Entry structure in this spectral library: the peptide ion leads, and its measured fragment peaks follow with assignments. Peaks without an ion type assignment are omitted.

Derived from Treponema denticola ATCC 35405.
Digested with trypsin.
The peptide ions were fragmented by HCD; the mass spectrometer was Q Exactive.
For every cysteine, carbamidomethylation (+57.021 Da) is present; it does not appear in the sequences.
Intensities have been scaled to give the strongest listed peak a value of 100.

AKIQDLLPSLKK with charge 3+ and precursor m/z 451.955
129.102 100 (y1-H2O+); 130.086 17 (y1-NH3+); 147.113 27 (y1+); 183.113 7 (b2-NH3+); 200.139 12 (b2+); 275.208 14 (y2+); 280.166 17 (internal-LPS-H2O); 286.692 11 (y5++); 298.177 10 (internal-LPS); 357.178 16 (internal-IQD)
388.292 6 (y3+); 441.284 6 (b4+); 457.288 19 (y8++); 475.326 13 (y4+); 556.309 18 (b5+); 572.378 35 (y5+); 669.393 11 (b6+)
Posterior probability: 99%

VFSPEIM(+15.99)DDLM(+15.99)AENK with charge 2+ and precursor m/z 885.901
120.081 77 (F immonium); 129.102 63 (y1-H2O+); 130.087 17 (y1-NH3+); 147.113 32 (y1+); 219.150 100 (a2+); 244.129 17 (y2-NH3+); 247.144 66 (b2+); 261.156 56 (y2+); 296.125 28 (internal-SPE-H2O); 314.135 52 (internal-SPE)
334.177 18 (b3+); 340.187 27 (internal-PEI); 378.097 10 (internal-M(+15.99)DD); 390.201 13 (y3+); 461.238 37 (y4+); 487.224 13 (internal-PEIM(+15.99)); 491.182 15 (internal-IM(+15.99)DD); 544.275 15 (y5-CH4SO+); 602.249 10 (internal-PEIM(+15.99)D); 608.271 17 (y5+)
657.360 17 (y6-CH4SO+); 687.319 30 (y12-CH4SO++); 717.277 15 (internal-PEIM(+15.99)DD); 719.318 23 (y12++); 721.356 17 (y6+); 772.386 14 (y7-CH4SO+); 836.381 18 (y7+); 951.408 27 (y8+); 1034.447 46 (y9-CH4SO+); 1098.443 21 (y9+)
1147.530 35 (y10-CH4SO+); 1211.535 13 (y10+); 1276.567 12 (y11-CH4SO+); 1373.628 18 (y12-CH4SO+); 1460.660 8 (y13-CH4SO+)
Posterior probability: 99%

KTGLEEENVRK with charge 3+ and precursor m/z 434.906
129.103 100 (y1-H2O+); 130.087 22 (y1-NH3+); 147.113 21 (y1+); 213.123 5 (b2-NH3+); 270.145 5 (b3-NH3+); 286.188 6 (y2-NH3+); 303.215 12 (y2+); 378.704 9 (y6-H2O++); 400.257 6 (b4+); 402.284 11 (y3+)
443.225 7 (y7-H2O++); 451.219 6 (b8++); 452.231 3 (y7++); 499.297 7 (y4-NH3+); 516.326 26 (y4+); 529.298 7 (b5+); 627.356 6 (y5-H2O+); 628.343 9 (y5-NH3+); 645.373 15 (y5+); 756.404 7 (y6-H2O+)
774.412 24 (y6+); 885.452 10 (y7-H2O+); 903.453 20 (y7+)
Posterior probability: 99%

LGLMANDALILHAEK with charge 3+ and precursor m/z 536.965
129.102 100 (y1-H2O+); 130.069 19 (y2-NH3++); 130.086 33 (y1-NH3+); 143.118 28 (a2+); 147.113 56 (y1+); 171.113 36 (b2+); 258.146 21 (y2-H2O+); 284.198 17 (b3+); 301.113 28 (internal-AND); 322.187 17 (internal-LHA)
347.193 28 (y3+); 484.253 51 (y4+); 597.337 37 (y5+); 710.422 29 (y6+); 786.390 12 (b8+); 823.500 20 (y7+); 1009.575 13 (y9+)
Posterior probability: 99%

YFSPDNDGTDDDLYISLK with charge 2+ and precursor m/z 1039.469
120.081 43 (F immonium); 129.102 28 (y1-H2O+); 130.086 22 (y1-NH3+); 136.076 100 (Y immonium); 147.113 44 (y1+); 157.097 16 (internal-SP-CO); 167.082 6 (internal-SP-H2O); 173.129 11 (internal-IS-CO); 185.092 22 (internal-SP); 201.124 8 (internal-IS)
213.087 35 (internal-PD); 230.078 7 (internal-DN); 235.108 10 (internal-FS); 249.160 7 (internal-LY-CO); 260.197 21 (y2+); 277.155 7 (internal-LY); 282.108 13 (internal-SPD-H2O); 283.144 86 (a2+); 300.119 16 (internal-SPD); 311.139 34 (b2+)
327.130 20 (internal-PDN); 344.146 5 (internal-DDL); 346.088 6 (internal-DDD); 346.177 8 (internal-YIS-H2O); 347.229 67 (y3+); 364.188 4 (internal-YIS); 392.182 4 (internal-DLY); 398.172 8 (b3+); 414.162 6 (internal-SPDN); 442.158 29 (internal-PDND)
459.172 6 (internal-DDDL); 460.314 31 (y4+); 507.210 4 (internal-DDLY); 623.377 21 (y5+); 736.460 11 (y6+); 851.488 8 (y7+); 966.515 8 (y8+); 1081.546 7 (y9+); 1239.614 13 (y11+)
Posterior probability: 99%